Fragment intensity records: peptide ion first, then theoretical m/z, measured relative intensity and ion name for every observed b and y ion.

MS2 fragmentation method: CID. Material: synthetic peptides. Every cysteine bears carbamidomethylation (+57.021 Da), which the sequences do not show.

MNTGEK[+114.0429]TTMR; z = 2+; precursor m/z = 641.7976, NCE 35
* 246.091: 150 (b2)
* 306.159: 90 (y2)
* 347.138: 130 (b3)
* 375.700: 10 (y5^2)
* 404.160: 20 (b4)
* 407.207: 210 (y3)
* 440.221: 40 (y6^2)
* 468.732: 50 (y7^2)
* 489.221: 10 (b8^2)
* 508.255: 480 (y4)
* 519.256: 999 (y8^2)
* 533.202: 70 (b5)
* 554.742: 10 (b9^2)
* 576.277: 400 (y9^2)
* 750.393: 410 (y5)
* 775.340: 150 (b6)
* 876.388: 90 (b7)
* 879.435: 130 (y6)
* 936.457: 559 (y7)
* 977.436: 50 (b8)
* 1037.504: 450 (y8)
* 1108.476: 90 (b9)
* 1151.547: 40 (y9)

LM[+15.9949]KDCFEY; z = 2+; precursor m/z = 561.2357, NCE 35
* 182.081: 130 (y1)
* 261.127: 100 (b2)
* 311.124: 40 (y2)
* 389.222: 40 (b3)
* 406.177: 50 (b6^2)
* 458.192: 40 (y3)
* 470.699: 999 (b7^2)
* 504.249: 80 (b4)
* 618.223: 30 (y4)
* 664.279: 60 (b5)
* 733.250: 30 (y5)
* 811.348: 180 (b6)
* 861.345: 370 (y6)
* 940.390: 310 (b7)
* 1008.380: 70 (y7)

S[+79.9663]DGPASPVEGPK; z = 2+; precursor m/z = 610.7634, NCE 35
* 244.166: 60 (y2)
* 283.033: 50 (b2)
* 301.187: 120 (y3)
* 313.679: 20 (y6^2)
* 340.054: 70 (b3)
* 357.195: 10 (y7^2)
* 392.714: 20 (y8^2)
* 430.230: 70 (y4)
* 437.107: 10 (b4)
* 441.240: 999 (y9^2)
* 469.751: 270 (y10^2)
* 508.144: 120 (b5)
* 527.264: 30 (y11^2)
* 529.298: 50 (y5)
* 595.176: 80 (b6)
* 626.351: 659 (y6)
* 713.383: 480 (y7)
* 784.420: 20 (y8)
* 791.297: 30 (b8)
* 881.473: 200 (y9)
* 920.340: 20 (b9)
* 938.494: 20 (y10)
* 977.361: 100 (b10)
* 1074.414: 30 (b11)

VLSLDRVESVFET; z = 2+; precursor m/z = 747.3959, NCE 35
* 213.160: 10 (b2)
* 249.108: 80 (y2)
* 396.177: 220 (y3)
* 483.748: 10 (y8^2)
* 495.245: 50 (y4)
* 500.277: 20 (b9^2)
* 528.303: 30 (b5)
* 541.262: 40 (y9^2)
* 549.811: 60 (b10^2)
* 582.277: 160 (y5)
* 597.804: 10 (y10^2)
* 623.346: 160 (b11^2)
* 641.320: 40 (y11^2)
* 684.404: 70 (b6)
* 687.867: 859 (b12^2)
* 697.862: 40 (y12^2)
* 711.320: 110 (y6)
* 783.472: 120 (b7)
* 810.388: 20 (y7)
* 912.515: 380 (b8)
* 966.489: 20 (y8)
* 999.547: 140 (b9)
* 1081.516: 30 (y9)
* 1098.615: 999 (b10)
* 1245.684: 350 (b11)
* 1281.632: 30 (y11)

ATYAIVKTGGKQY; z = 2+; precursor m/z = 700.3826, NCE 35
* 310.140: 110 (y2)
* 327.166: 50 (y6^2)
* 336.155: 120 (b3)
* 407.193: 360 (b4)
* 424.747: 20 (b8^2)
* 438.235: 70 (y3)
* 440.748: 90 (y8^2)
* 453.258: 20 (b9^2)
* 481.769: 20 (b10^2)
* 495.256: 60 (y4)
* 497.290: 50 (y9^2)
* 520.277: 270 (b5)
* 532.809: 220 (y10^2)
* 545.816: 60 (b11^2)
* 552.278: 120 (y5)
* 609.846: 869 (b12^2)
* 614.340: 629 (y11^2)
* 619.345: 360 (b6)
* 653.325: 430 (y6)
* 664.864: 270 (y12^2)
* 747.440: 50 (b7)
* 781.420: 579 (y7)
* 848.488: 210 (b8)
* 880.489: 999 (y8)
* 905.509: 90 (b9)
* 962.531: 80 (b10)
* 993.573: 470 (y9)
* 1064.610: 230 (y10)
* 1090.625: 649 (b11)
* 1227.673: 30 (y11)

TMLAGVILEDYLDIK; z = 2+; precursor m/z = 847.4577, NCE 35
* 260.197: 40 (y2)
* 346.180: 50 (b3)
* 375.224: 160 (y3)
* 417.217: 50 (b4)
* 474.238: 30 (b5)
* 488.308: 80 (y4)
* 573.307: 270 (b6)
* 639.353: 40 (y11^2)
* 651.371: 100 (y5)
* 674.872: 10 (y12^2)
* 686.391: 250 (b7)
* 731.414: 200 (y13^2)
* 766.398: 270 (y6)
* 796.934: 10 (y14^2)
* 799.475: 230 (b8)
* 895.441: 629 (y7)
* 928.517: 130 (b9)
* 1008.525: 739 (y8)
* 1043.544: 70 (b10)
* 1121.609: 999 (y9)
* 1206.608: 110 (b11)
* 1220.677: 110 (y10)
* 1277.699: 320 (y11)
* 1319.692: 230 (b12)
* 1348.736: 170 (y12)
* 1434.719: 120 (b13)
* 1461.820: 50 (y13)
* 1547.803: 140 (b14)

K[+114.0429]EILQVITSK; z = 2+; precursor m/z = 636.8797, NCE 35
* 234.145: 180 (y2)
* 274.176: 40 (y5^2)
* 335.193: 569 (y3)
* 338.205: 30 (y6^2)
* 363.711: 30 (b5^2)
* 372.188: 290 (b2)
* 394.747: 40 (y7^2)
* 413.245: 60 (b6^2)
* 448.277: 430 (y4)
* 451.289: 30 (y8^2)
* 469.787: 70 (b7^2)
* 485.272: 619 (b3)
* 515.811: 110 (y9^2)
* 520.311: 90 (b8^2)
* 547.345: 490 (y5)
* 598.356: 430 (b4)
* 675.404: 360 (y6)
* 726.414: 230 (b5)
* 788.488: 949 (y7)
* 825.483: 390 (b6)
* 901.572: 999 (y8)
* 938.567: 659 (b7)
* 1030.614: 180 (y9)
* 1039.615: 290 (b8)
* 1126.647: 130 (b9)

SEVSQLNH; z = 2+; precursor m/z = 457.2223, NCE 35
* 156.077: 20 (y1)
* 217.082: 739 (b2)
* 270.120: 80 (y2)
* 316.150: 320 (b3)
* 349.185: 140 (y6^2)
* 383.204: 180 (y3)
* 403.182: 110 (b4)
* 413.706: 20 (y7^2)
* 511.262: 110 (y4)
* 531.241: 60 (b5)
* 598.294: 799 (y5)
* 644.325: 60 (b6)
* 697.363: 999 (y6)

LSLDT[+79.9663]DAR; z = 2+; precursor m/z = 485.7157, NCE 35
* 175.119: 190 (y1)
* 201.123: 410 (b2)
* 246.156: 779 (y2)
* 314.207: 40 (b3)
* 329.116: 20 (y5^2)
* 361.183: 140 (y3)
* 385.658: 999 (y6^2)
* 429.234: 609 (b4)
* 542.197: 250 (y4)
* 610.248: 20 (b5)
* 657.224: 509 (y5)
* 725.275: 430 (b6)
* 770.308: 869 (y6)
* 796.312: 30 (b7)
* 857.340: 320 (y7)

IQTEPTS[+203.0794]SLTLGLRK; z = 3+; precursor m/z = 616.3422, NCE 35
* 242.150: 70 (b2)
* 343.198: 10 (b3)
* 472.240: 10 (b4)
* 688.393: 130 (y11^2)
* 752.914: 80 (y12^2)
* 803.438: 999 (y13^2)
* 867.468: 50 (y14^2)

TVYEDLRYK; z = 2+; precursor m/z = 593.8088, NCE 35
* 201.123: 70 (b2)
* 310.176: 30 (y2)
* 364.187: 30 (b3)
* 412.219: 10 (y6^2)
* 466.277: 50 (y3)
* 493.229: 20 (b4)
* 493.751: 999 (y7^2)
* 543.285: 60 (y8^2)
* 579.361: 190 (y4)
* 608.256: 20 (b5)
* 694.388: 190 (y5)
* 823.431: 160 (y6)
* 877.441: 60 (b7)
* 986.494: 470 (y7)
* 1040.505: 40 (b8)

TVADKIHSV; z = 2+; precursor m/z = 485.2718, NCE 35
* 201.123: 310 (b2)
* 205.118: 70 (y2)
* 272.160: 30 (b3)
* 342.177: 50 (y3)
* 383.216: 100 (b7^2)
* 385.214: 430 (y7^2)
* 387.187: 60 (b4)
* 426.732: 230 (b8^2)
* 434.748: 60 (y8^2)
* 455.261: 50 (y4)
* 515.282: 10 (b5)
* 583.356: 90 (y5)
* 628.366: 50 (b6)
* 698.383: 140 (y6)
* 765.425: 160 (b7)
* 769.420: 999 (y7)